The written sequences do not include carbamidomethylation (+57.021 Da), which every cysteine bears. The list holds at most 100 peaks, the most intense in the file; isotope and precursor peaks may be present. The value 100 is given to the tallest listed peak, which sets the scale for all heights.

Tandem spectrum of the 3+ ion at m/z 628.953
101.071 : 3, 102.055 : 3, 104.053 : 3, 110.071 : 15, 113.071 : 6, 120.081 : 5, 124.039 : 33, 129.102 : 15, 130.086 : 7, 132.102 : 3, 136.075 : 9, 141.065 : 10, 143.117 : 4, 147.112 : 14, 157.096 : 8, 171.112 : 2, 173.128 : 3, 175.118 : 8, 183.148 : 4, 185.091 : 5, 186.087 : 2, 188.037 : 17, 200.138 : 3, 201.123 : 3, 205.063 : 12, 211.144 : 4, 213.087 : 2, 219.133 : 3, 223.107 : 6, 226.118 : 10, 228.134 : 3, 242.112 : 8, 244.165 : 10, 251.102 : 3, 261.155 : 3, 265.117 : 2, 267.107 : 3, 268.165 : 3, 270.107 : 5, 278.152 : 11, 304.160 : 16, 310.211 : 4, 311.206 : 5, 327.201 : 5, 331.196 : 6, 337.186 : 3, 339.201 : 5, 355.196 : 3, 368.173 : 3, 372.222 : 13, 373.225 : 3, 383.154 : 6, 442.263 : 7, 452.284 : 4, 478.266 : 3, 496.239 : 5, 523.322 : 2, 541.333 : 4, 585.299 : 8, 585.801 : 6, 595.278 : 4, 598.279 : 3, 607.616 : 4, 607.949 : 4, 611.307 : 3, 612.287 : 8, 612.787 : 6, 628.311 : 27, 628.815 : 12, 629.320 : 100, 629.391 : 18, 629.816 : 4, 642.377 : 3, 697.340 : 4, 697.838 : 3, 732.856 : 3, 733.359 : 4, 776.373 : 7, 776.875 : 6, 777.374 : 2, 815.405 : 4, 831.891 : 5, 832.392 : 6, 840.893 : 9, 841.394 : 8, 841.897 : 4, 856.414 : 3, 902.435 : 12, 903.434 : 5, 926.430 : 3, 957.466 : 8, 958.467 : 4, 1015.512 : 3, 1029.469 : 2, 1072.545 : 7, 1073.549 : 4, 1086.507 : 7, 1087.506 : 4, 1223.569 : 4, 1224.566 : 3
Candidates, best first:
1) GM[Oxidation]ESAGIHETTYNSIMK [99%]
Theoretical neutral mass: 1883.8393 Da
Bond coverage: 11 of 16
From protein: Actin, cytoplasmic-like (LOC116305986, A0A6P8IXP3)
Protein positions: 269-285
Cleavage: one end was not made by the enzyme
Peak labels:
y1-18 129.102
imm. H 110.071
y1 147.112
b2 205.063
y2 278.152
b2-64 141.065
y15^2+ 840.893
imm. Y 136.075
y15^2+ isotope 841.394
y10^2+ 612.287
y8 957.466
y9 1086.507
y14^2+ 776.373
y1-17 130.086
y15-18^2+ isotope 832.392
y14^2+ isotope 776.875
y10^2+ isotope 612.787
b3-64 270.107
y15-18^2+ 831.891
y10 1223.569
y12^2+ 697.340
y8 isotope 958.467
y15^2+ 2nd isotope 841.897
precursor-64^3+ 607.616
precursor-64^3+ isotope 607.949
y13^2+ isotope 733.359
y9 isotope 1087.506
y3-18 373.225
y7 856.414
y12^2+ isotope 697.838
b7-64 598.279
y4 478.266
y13^2+ 732.856
imm. M 104.053
y10 isotope 1224.566
imm. E 102.055
y14^2+ 2nd isotope 777.374

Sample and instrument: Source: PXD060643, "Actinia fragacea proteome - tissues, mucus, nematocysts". This one is from Actinia fragacea. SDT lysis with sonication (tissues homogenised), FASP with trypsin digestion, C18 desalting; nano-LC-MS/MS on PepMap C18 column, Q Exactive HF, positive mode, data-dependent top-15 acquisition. Recorded for this sample: extract: SDT buffer protein extract, trypsin digest. Digestion was done with trypsin. Run on Q Exactive HF.